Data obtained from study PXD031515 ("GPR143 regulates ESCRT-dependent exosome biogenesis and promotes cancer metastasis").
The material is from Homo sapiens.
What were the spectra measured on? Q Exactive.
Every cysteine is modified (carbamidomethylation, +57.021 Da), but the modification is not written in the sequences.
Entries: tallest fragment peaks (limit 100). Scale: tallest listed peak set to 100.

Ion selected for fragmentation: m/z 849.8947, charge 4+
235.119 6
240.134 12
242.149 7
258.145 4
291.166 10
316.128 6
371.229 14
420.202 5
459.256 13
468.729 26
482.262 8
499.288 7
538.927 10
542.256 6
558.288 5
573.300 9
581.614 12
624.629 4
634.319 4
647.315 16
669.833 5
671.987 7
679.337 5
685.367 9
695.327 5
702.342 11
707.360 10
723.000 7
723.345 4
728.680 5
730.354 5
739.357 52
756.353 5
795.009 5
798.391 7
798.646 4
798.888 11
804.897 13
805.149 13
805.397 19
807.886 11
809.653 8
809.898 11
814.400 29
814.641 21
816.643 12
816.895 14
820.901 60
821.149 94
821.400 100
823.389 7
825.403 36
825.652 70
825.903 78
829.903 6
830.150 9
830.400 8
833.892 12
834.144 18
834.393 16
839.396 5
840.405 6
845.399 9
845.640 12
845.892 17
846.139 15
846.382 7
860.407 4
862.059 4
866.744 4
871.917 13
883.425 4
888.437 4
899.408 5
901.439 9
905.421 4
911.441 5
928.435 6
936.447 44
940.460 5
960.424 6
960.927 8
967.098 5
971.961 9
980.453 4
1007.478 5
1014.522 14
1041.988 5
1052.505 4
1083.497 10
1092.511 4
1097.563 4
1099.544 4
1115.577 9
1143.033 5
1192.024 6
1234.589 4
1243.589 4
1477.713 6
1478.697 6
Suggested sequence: KEIQWESLTTS[Phospho]AAEGAHPSPLM[Oxidation]PHENPASGK
Certainty: moderate, 80%
Close rivals: KEIQWESLTT[Phospho]SAAEGAHPSPLM[Oxidation]PHENPASGK [very weak, 15%]
These differ only in where the modification sits.
Taxon: Homo sapiens
Explained peaks, taking the likeliest candidate: 235.119 internal HP, 240.134 b2-H2O, 242.149 internal IQ, 258.145 b2, 291.166 y3, 316.128 internal WE, 371.229 b3, 420.202 y8^2+, 459.256 y5, 468.729 y9^2+, 482.262 b4-NH3, 499.288 b4, 538.927 y15^3+, 542.256 internal PSPLM[Oxidation], 558.288 b9^2+, 573.300 y6, 581.614 y17^3+, 624.629 y18^3+, 647.315 y12^2+, 671.987 y20^3+, 685.367 b5, 702.342 y7, 707.360 y14-CH4SO^2+, 730.354 y14-H2O^2+, 739.357 y14^2+, 795.009 y23^3+, 798.888 y15-H2O^2+, 807.886 y15^2+, 814.400 b6, 821.400 y8-H2O, 825.403 precursor-H3PO4^4+, 825.652 precursor-H3PO4^4+ 13C, 825.903 precursor-H3PO4^4+ 13C2, 833.892 precursor-CH4SO^4+, 834.144 precursor-CH4SO^4+ 13C, 834.393 y16-H2O^2+, 839.396 y8, 845.399 precursor-H2O^4+, 845.640 precursor-NH3^4+, 845.892 precursor-NH3^4+ 13C, 846.139 precursor-NH3^4+ 13C2, 846.382 precursor-NH3^4+ 13C3, 871.917 y17^2+, 883.425 b7-H2O, 901.439 b7, 911.441 b17-H3PO4^2+, 936.447 y9, 960.424 b17^2+, 960.927 b17^2+ 13C, 971.961 y19^2+, 1007.478 y20^2+, 1014.522 b8, 1041.988 y21-H3PO4^2+, 1083.497 y10, 1097.563 b9-H2O, 1115.577 b9, 1143.033 y23-H3PO4^2+, 1192.024 y23^2+, 1477.713 y14, 1478.697 y14 13C